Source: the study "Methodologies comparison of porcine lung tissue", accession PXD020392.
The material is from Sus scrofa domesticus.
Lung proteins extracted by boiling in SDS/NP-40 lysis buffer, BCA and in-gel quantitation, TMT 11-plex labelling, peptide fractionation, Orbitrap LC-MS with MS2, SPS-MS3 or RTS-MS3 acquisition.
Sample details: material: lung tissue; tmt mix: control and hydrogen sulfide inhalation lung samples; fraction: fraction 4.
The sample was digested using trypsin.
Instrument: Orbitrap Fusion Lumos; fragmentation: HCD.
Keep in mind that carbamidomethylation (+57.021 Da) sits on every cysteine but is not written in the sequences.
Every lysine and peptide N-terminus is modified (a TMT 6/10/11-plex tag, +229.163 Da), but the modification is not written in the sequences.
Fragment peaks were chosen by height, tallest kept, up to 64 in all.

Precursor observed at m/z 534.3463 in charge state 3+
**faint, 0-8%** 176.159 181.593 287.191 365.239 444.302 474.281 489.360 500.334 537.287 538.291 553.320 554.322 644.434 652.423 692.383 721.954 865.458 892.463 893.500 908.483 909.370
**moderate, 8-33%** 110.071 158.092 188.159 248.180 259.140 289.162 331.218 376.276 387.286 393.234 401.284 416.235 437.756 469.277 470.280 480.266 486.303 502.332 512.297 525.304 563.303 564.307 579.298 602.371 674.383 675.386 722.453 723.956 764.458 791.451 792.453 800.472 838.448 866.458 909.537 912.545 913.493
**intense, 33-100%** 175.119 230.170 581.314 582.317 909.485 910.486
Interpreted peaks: 230.17 = tag ion | 331.22 = b1 | 376.28 = y1 | 401.28 = b3++ | 444.30 = b2 | 500.33 = b5++ | 602.37 = y3 | 800.47 = y5
Shortlist:
#1 TLKPTPEK	90%
Elemental formula: C65[13C]12H132N13[15N]3O19
Monoisotopic mass: 1600.0168 Da
Error: +0.2 ppm
Bonds covered: 5 of 7
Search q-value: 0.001
Measured neutral mass: 1600.017 Da
Order not fixed by the main ion series: P4-T5, P6-E7
Another precursor seems to contribute: YSTPLTR, 2+, precursor 533.81. Ions: 175.12 = y1 | 480.27 = b2 | 486.30 = y4 | 581.31 = b3 | 674.38 = y6 | 791.45 = b5